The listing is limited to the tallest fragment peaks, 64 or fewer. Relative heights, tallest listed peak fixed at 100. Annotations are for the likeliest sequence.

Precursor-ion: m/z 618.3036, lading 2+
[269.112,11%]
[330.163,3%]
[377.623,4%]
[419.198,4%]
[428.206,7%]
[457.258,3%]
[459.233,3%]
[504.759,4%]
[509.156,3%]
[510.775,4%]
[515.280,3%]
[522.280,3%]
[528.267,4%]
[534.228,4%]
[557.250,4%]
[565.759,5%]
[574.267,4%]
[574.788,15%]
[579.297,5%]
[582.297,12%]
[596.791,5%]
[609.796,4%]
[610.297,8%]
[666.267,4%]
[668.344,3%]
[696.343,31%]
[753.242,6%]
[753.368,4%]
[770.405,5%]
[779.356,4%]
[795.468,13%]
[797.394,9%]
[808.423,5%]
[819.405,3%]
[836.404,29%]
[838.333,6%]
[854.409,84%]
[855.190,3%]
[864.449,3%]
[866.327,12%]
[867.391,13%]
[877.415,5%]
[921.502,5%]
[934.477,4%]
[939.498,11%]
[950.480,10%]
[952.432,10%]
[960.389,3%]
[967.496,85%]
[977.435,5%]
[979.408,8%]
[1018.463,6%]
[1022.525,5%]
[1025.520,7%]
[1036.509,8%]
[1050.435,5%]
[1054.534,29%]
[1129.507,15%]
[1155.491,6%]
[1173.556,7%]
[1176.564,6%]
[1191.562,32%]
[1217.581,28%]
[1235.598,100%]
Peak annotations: y_2 (269.112); b_8-NH3++ (419.198); b_5 (582.297); precursor-NH3++ (609.796); a_6 (668.344); b_6 (696.343); b_7 (797.394); b_8-H2O (836.404); b_8 (854.409); a_9 (939.498); b_9-NH3 (950.480); b_9 (967.496); b_10-H2O (1036.509); b_10 (1054.534); precursor (1235.598)
ID: HFPSINTGLSY
Estimated confidence: uncertain, 60%
Alternative assignments: HFSPINTGLSY (uncertain, 40%)

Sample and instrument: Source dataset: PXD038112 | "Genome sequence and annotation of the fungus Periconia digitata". The sample derives from Periconia digitata. Conditions of this sample: strain: Y3 (CNCM I-4278); material: mycelium. Peptides were generated by digestion with trypsin. Mass spectrometer used: timsTOF Pro.